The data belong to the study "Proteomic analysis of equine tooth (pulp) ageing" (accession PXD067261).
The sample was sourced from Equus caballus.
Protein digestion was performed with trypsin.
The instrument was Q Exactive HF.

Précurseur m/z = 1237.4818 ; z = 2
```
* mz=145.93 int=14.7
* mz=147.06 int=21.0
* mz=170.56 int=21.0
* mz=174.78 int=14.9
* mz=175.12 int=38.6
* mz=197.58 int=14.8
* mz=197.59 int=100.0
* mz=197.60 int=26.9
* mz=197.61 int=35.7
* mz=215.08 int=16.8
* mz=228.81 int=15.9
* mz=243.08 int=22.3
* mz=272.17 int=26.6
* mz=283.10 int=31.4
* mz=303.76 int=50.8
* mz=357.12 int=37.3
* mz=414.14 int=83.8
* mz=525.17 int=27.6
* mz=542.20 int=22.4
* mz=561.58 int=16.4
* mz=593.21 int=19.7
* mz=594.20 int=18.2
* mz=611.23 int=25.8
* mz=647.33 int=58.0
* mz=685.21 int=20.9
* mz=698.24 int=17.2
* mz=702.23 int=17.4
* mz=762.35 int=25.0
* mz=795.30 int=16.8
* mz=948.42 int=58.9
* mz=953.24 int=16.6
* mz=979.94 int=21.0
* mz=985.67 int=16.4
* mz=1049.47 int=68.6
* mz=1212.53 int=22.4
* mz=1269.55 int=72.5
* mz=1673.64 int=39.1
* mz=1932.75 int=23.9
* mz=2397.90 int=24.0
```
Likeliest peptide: C(pyrocam)VNGQC(cam)VC(cam)DEGYTGEDC(cam)AQLR
Probability: 75%
Competing matches: n/a
Fragment assignments: 175.12 (y1) | 215.08 (a2) | 243.08 (b2) | 357.12 (b3) | 414.14 (b4) | 525.17 (b5-NH3) | 542.20 (b5) | 647.33 (y5) | 685.21 (b6-NH3) | 702.23 (b6) | 762.35 (y6) | 948.42 (y8) | 1049.47 (y9) | 1212.53 (y10) | 1269.55 (y11) | 1673.64 (y14) | 1932.75 (y16)